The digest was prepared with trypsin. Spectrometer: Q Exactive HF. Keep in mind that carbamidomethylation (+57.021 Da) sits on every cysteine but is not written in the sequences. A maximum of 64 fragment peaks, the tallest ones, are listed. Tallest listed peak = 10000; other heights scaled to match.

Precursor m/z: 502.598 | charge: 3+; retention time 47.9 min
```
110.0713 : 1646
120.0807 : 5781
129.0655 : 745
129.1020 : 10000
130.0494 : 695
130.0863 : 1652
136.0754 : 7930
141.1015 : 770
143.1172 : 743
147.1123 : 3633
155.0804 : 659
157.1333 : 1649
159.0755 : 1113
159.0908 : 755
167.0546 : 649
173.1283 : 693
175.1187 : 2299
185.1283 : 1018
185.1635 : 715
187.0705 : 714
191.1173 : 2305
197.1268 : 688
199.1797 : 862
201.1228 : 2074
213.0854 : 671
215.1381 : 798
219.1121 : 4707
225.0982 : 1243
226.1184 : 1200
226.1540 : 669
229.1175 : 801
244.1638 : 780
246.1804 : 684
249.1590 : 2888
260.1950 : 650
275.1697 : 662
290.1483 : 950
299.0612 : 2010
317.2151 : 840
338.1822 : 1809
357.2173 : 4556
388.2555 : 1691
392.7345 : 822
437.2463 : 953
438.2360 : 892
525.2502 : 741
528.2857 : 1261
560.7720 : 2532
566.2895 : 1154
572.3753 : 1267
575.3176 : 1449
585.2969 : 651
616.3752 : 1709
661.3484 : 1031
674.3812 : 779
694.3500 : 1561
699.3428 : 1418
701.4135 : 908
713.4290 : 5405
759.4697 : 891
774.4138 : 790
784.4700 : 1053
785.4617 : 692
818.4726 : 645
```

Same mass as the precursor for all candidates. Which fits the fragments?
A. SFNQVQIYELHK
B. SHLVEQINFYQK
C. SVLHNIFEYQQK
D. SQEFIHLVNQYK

Answer: B
Ion types: b and y; matched: 1 for A, 10 for B, 4 for C and 2 for D.

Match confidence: almost certain, 99%
Annotated peaks:
110.0713 H immonium
120.0807 F immonium
129.1020 y1-H2O+
130.0863 y1-NH3+
136.0754 Y immonium
147.1123 y1+
225.0982 b2+
275.1697 y2+
338.1822 b3+
437.2463 b4+
438.2360 y3+
566.2895 b5+
585.2969 y4+
694.3500 b6+
699.3428 y5+
Apparently also in the isolation window: YIKPTAEEALAAVK [z=3] - y2+ 246.1804, y3+ 317.2151, y4+ 388.2555, y6+ 572.3753, b6+ 674.3812, y7+ 701.4135